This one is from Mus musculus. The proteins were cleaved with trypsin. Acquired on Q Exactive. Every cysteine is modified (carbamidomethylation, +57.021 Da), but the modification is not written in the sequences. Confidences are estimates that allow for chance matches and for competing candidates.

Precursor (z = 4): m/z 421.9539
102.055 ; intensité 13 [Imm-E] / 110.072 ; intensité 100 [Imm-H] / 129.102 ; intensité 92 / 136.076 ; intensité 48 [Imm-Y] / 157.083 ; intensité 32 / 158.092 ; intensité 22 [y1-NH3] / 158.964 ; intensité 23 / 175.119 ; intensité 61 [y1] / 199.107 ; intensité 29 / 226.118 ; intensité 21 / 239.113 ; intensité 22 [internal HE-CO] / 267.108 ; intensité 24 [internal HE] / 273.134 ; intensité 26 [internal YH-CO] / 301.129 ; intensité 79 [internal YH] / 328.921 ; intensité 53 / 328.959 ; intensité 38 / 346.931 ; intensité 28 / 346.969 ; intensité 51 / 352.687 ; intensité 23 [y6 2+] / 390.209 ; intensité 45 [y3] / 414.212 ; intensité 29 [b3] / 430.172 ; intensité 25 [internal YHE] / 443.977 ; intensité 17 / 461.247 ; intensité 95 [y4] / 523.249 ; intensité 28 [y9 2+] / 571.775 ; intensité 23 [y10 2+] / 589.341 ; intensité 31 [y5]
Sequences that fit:
1. LYHEPPEDDKASQR	0.99
PTMs: none
Monoisotopic mass: 1683.7853 Da
Error: +0.7 ppm
Explained intensity: 64%
Bonds covered: 8 of 13
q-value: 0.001
Protein match: Calsequestrin-1 (Casq1, O09165)
Location: 70-83
Taxon: Mus musculus
Precursor neutral mass: 1683.786 Da
Order not shown by the fragments: L1-H3, P6-D8, S12-Q13